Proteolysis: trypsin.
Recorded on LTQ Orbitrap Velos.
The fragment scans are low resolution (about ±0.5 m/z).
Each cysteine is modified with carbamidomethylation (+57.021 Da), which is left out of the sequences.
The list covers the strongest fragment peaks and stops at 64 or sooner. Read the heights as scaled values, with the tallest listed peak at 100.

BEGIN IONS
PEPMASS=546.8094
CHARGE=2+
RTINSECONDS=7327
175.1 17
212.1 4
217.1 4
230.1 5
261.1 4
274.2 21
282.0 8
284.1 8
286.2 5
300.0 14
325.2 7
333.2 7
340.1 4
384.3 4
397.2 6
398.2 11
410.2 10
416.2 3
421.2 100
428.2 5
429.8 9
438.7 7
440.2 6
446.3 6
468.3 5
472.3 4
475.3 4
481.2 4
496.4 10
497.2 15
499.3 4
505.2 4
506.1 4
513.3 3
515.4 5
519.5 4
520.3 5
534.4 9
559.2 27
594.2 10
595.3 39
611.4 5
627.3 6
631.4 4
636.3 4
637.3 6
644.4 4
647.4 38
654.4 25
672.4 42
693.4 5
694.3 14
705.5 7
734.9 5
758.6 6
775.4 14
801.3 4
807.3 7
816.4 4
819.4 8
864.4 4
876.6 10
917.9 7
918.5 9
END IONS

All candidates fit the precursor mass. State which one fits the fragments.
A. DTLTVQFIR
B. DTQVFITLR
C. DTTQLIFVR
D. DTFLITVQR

The answer is C. Count the b and y ions that match: 6 for A, 6 for B, 14 for C and 5 for D.

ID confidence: confident
Fragment ions:
y1 175.1
b2 217.1
y2 274.2
b3-18 300.0
y3 421.2
b4-18 428.2
y7-18^2 429.8
b4 446.3
y4 534.4
b5 559.2
y5 647.4
b6-18 654.4
b6 672.4
y6 775.4
b7 819.4
y7 876.6
b8 918.5